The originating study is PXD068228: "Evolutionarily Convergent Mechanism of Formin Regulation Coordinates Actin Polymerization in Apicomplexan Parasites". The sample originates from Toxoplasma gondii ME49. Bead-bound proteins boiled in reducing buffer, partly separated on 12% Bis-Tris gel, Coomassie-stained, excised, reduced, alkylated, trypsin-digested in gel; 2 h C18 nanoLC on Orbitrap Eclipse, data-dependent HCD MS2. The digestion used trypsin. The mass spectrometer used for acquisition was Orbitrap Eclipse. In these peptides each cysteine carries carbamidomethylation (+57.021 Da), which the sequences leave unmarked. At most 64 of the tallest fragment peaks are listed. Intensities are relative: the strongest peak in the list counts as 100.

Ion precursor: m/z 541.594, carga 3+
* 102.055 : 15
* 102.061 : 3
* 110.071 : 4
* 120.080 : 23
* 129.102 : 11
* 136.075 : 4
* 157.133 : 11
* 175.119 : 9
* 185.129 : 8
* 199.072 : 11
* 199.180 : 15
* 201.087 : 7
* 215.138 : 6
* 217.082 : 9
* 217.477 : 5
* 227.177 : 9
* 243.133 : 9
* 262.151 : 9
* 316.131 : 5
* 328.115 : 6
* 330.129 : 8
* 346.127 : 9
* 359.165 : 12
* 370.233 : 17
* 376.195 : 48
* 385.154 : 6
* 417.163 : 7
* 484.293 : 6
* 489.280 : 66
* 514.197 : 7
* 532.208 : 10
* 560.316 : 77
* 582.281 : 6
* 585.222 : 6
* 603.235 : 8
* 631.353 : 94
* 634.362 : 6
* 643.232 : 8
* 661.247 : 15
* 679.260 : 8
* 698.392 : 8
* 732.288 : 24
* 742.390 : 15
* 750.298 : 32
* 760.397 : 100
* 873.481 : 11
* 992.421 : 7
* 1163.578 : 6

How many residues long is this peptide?
Its length is 15 residues.

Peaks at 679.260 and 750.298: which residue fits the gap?
Here the gap is 71.038, a match for alanine (A) with its residue mass of 71.037.

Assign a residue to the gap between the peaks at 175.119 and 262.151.
The gap amounts to 87.032; the matching residue is serine (S) at residue mass 87.032.

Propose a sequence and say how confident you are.
1) EGFSEEAIEAAINSR, probability 99%

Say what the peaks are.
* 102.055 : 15 [a1]
* 102.061 : 3 [unassigned]
* 110.071 : 4 [unassigned]
* 120.080 : 23 [Imm-F]
* 129.102 : 11 [unassigned]
* 136.075 : 4 [unassigned]
* 157.133 : 11 [int(AI-CO)]
* 175.119 : 9 [y1]
* 185.129 : 8 [int(AI)]
* 199.072 : 11 [int(SE-H2O)]
* 199.180 : 15 [unassigned]
* 201.087 : 7 [int(EA)]
* 215.138 : 6 [int(IE-CO)]
* 217.082 : 9 [int(SE)]
* 217.477 : 5 [unassigned]
* 227.177 : 9 [unassigned]
* 243.133 : 9 [int(IE)]
* 262.151 : 9 [y2]
* 316.131 : 5 [b3-H2O]
* 328.115 : 6 [int(SEE-H2O)]
* 330.129 : 8 [int(EEA)]
* 346.127 : 9 [int(SEE)]
* 359.165 : 12 [y3-NH3]
* 370.233 : 17 [unassigned]
* 376.195 : 48 [y3]
* 385.154 : 6 [unassigned]
* 417.163 : 7 [int(SEEA)]
* 484.293 : 6 [unassigned]
* 489.280 : 66 [y4]
* 514.197 : 7 [unassigned]
* 532.208 : 10 [b5-H2O]
* 560.316 : 77 [y5]
* 582.281 : 6 [unassigned]
* 585.222 : 6 [unassigned]
* 603.235 : 8 [unassigned]
* 631.353 : 94 [y6]
* 634.362 : 6 [unassigned]
* 643.232 : 8 [unassigned]
* 661.247 : 15 [b6-H2O]
* 679.260 : 8 [b6]
* 698.392 : 8 [unassigned]
* 732.288 : 24 [b7-H2O]
* 742.390 : 15 [y7-H2O]
* 750.298 : 32 [b7]
* 760.397 : 100 [y7]
* 873.481 : 11 [y8]
* 992.421 : 7 [b9]
* 1163.578 : 6 [unassigned]

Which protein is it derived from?
Peptidase M16 inactive domain-containing protein (TGME49_227948, S8G6E0), residues 613 to 627.